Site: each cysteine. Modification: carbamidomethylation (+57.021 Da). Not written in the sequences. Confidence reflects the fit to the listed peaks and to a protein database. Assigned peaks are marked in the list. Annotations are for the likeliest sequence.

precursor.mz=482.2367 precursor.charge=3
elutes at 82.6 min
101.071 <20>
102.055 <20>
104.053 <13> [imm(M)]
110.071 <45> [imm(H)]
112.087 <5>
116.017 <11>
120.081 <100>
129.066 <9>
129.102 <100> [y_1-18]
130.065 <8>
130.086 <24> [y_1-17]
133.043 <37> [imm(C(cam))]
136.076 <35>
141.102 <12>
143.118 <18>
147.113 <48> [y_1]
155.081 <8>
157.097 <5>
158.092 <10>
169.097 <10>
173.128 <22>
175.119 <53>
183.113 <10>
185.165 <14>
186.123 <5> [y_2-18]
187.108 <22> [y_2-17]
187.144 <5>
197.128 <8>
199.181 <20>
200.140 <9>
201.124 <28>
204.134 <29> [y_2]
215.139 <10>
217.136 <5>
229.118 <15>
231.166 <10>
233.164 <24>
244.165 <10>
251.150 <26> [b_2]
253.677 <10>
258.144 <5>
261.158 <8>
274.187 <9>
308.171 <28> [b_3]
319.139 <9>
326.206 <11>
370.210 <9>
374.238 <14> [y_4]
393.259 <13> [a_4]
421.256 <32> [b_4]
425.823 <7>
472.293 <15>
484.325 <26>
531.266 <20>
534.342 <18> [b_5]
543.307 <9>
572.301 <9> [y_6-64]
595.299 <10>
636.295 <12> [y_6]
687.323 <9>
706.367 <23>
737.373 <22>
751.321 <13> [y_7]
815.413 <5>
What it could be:
#1 LHGILCDDM[+15.9949]GLGK: firm
Mods: oxidation on M9; Backbone bonds with an ion: 9 of 12; Protein: TATA-binding protein-associated factor 172 (BTAF1, O14981); Taxon: Homo sapiens

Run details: Organism(s): Homo sapiens. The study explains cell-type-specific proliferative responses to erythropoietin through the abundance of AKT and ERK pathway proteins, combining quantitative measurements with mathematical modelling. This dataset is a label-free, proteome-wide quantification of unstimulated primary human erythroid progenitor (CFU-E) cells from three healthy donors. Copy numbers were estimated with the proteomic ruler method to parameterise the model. Experimental condition: strain: primary erythroid progenitor (CFU-E) cells; material: whole cell lysate; clinical group: healthy donor; treatment: unstimulated, growth factor deprived; method: label-free LC-MS/MS, Q Exactive. The proteins were cleaved with trypsin. For these spectra the fragmentation method was HCD.